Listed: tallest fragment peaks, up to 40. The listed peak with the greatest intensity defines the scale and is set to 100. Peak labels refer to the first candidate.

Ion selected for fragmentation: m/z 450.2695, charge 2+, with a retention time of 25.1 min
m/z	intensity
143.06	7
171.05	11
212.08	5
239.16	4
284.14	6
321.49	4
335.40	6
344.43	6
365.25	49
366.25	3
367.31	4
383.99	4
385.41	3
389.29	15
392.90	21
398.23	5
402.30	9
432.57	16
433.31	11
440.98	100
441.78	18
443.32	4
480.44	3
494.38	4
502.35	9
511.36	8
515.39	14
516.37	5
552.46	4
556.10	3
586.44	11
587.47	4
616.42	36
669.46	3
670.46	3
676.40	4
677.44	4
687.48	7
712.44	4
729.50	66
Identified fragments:
143.06,a2
171.05,b2
284.14,b3
365.25,y6^2
389.29,y3
398.23,b4
440.98,precursor-H2O^2
494.38,b5-NH3
502.35,y4
511.36,b5
616.42,y5
712.44,y6-NH3
729.50,y6
Plausible peptides:
  AVINLNQK: 0.98
Mods: none
Molecular formula: C39H70N12O12
Theoretical neutral mass: 898.5236 Da
Mass error: +0.9 ppm
Share of listed intensity explained: 64%
Residues whose order the peaks leave open: A1-V2, N6-K8

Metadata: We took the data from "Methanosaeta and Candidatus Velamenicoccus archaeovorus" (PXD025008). Recorded for this sample: run type: fraction series; organism: Methanosaeta and Candidatus Velamenicoccus archaeovorus (enrichment culture); material: cells; medium: methanogenic medium with limonene as carbon source; extract: 10 000 S pellet (10kS cells); fraction: gel slice 01. The peptides come from proteins digested with trypsin. Acquired on LTQ Orbitrap Velos with CID. Fragments were measured at unit resolution, so match them within 0.5 m/z.